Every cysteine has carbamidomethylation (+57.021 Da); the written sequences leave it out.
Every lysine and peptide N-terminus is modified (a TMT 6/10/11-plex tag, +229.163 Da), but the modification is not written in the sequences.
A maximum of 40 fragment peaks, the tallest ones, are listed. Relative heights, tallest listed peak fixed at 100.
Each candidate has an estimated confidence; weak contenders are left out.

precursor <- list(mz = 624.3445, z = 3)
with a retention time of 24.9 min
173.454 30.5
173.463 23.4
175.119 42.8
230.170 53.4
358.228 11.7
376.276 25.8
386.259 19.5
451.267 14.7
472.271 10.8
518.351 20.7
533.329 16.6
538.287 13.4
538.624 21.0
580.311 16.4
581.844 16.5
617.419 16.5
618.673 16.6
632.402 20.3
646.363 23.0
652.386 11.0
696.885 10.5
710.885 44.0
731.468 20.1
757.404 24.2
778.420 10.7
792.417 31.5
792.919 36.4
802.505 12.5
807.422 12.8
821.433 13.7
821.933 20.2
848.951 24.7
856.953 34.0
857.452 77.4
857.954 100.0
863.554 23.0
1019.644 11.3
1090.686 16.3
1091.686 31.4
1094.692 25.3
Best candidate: QNFWKEEYLR
Estimated probability: 99%
Modified residues: only the fixed ones | Calculated mass: 1870.0143 Da | Backbone bonds with an ion: 7 of 9 | Species: Homo sapiens | Neutral mass: 1870.012 Da | Order taken from the database: F3-K5
Marked peaks: intact tag 230.170 | b7++ 710.885 | y1 175.119 | b8++ isotope 792.919 | b8++ 792.417 | b9++ 848.951 | y9++ 757.404 | b6++ 646.363 | parent-NH3+++ 618.673 | b5++ 581.844 | y4 580.311 | y3 451.267 | b1 358.228 | b2 472.271
Another precursor seems to contribute: GVFVVAAK (2+, m/z 624.91): y1 376.276 | b2 386.259 | y3 518.351 | b3 533.329 | y4 617.419 | b5 731.468 | b6 802.505 | y6 863.554

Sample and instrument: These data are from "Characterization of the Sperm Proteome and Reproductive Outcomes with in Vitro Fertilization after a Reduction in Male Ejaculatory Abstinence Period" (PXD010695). Source organism: Homo sapiens. Experimental condition: material: sperm from semen; clinical group: normal. Enzyme used for proteolysis: trypsin. Fragmentation: HCD; instrument: Orbitrap Fusion.